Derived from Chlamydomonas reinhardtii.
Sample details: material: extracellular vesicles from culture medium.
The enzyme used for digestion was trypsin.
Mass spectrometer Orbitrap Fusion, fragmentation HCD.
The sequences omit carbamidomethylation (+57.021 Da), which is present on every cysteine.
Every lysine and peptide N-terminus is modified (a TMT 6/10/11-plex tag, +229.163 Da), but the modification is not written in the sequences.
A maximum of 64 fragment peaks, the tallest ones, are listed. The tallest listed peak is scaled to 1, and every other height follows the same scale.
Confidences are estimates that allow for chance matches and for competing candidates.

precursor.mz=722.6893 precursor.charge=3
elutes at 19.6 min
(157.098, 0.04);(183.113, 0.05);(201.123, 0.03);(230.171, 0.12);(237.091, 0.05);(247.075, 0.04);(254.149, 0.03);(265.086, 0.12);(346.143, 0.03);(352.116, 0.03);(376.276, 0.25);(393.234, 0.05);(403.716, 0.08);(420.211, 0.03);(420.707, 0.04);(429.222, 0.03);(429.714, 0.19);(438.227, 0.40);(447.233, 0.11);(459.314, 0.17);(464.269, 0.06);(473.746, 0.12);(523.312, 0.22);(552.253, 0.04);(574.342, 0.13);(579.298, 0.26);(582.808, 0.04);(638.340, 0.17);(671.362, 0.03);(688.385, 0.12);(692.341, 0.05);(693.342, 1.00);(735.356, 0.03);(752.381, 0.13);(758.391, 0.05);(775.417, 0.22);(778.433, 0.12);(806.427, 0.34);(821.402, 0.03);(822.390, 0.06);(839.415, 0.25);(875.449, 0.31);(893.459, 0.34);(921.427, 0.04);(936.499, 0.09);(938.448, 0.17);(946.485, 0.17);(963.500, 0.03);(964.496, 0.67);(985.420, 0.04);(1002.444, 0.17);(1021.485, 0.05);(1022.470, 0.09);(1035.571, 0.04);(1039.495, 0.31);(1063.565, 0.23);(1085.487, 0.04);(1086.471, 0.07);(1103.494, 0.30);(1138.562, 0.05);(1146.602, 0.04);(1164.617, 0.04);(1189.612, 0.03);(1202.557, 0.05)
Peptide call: YADNISAVTM[+31.9898]SNDM[+15.9949]K
Confidence: 0.90
Modifications: dioxidation on M10 and oxidation on M14 | Share of listed intensity explained: 83% | Bonds covered: 14 of 14 | Order not fixed by the main ion series: none
Fragment ions: b4 = 693.34; b7 = 964.50; b5 = 806.43; b6 = 893.46; y7-CH4SO = 1039.50; b6-H2O = 875.45; y7 = 1103.49; b3 = 579.30; y5 = 839.42; y1 = 376.28; b8 = 1063.57; y2 = 523.31; y5-CH4SO = 775.42; y6-CH4SO = 938.45; y2-CH4SO = 459.31; y6 = 1002.44; b7-H2O = 946.49; y3 = 638.34; y4 = 752.38; y3-CH4SO = 574.34; int TM[+31.9898] = 265.09; tag ion = 230.17; y4-CH4SO = 688.39; a5 = 778.43; a7 = 936.50; y7-NH3 = 1086.47; b2 = 464.27; y5-NH3 = 822.39; b1 = 393.23; y8-CH4SO = 1138.56; int IS-H2O = 183.11; y8 = 1202.56; int TM[+31.9898]-CO = 237.09; y6-NH3 = 985.42; b9 = 1164.62; int TM[+31.9898]-H2O = 247.08; y7-H2O = 1085.49; b9-H2O = 1146.60; y7^2 = 552.25; a8 = 1035.57; int IS = 201.12; int TM[+31.9898]S = 352.12; y4-NH3 = 735.36; y5^2 = 420.21; y5-H2O = 821.40